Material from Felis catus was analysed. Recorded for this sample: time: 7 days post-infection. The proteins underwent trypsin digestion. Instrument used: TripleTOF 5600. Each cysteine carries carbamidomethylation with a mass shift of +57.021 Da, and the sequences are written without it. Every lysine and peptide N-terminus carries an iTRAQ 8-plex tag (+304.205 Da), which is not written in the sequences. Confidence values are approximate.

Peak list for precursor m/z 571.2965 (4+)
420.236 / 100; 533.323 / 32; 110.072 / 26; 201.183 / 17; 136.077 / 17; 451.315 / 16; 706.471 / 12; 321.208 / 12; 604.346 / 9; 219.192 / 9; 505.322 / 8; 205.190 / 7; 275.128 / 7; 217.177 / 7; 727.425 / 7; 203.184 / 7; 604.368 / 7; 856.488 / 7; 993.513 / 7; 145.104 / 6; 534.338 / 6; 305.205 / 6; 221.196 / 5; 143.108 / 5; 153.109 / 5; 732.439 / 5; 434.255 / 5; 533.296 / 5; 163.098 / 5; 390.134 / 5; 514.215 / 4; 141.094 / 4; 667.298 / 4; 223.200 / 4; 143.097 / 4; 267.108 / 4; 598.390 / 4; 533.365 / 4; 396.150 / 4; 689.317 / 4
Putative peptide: DLAQYDAAHHEEFK
Estimated confidence: 99%
Modified residues: only the fixed ones | Molecular formula: C88[13C]14H152N26[15N]2O31 | Theoretical neutral mass: 2281.1589 Da | Matched intensity: 57% | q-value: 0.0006 | Protein match: Nucleobindin-1 (NUCB1, A0ABI8A8I7) | Location: 186-199 | Protein's organism: Felis catus | Measured neutral mass: 2281.157 Da
Ion assignments: immonium H at 110.072 | immonium Y at 136.077 | int HE at 267.108 | int HEE at 396.150 | b1 at 420.236 | y1 at 451.315 | a2 at 505.322 | b2 at 533.323 | y2 at 598.390 | b3 at 604.368 | y3 at 727.425 | y4 at 856.488 | y5 at 993.513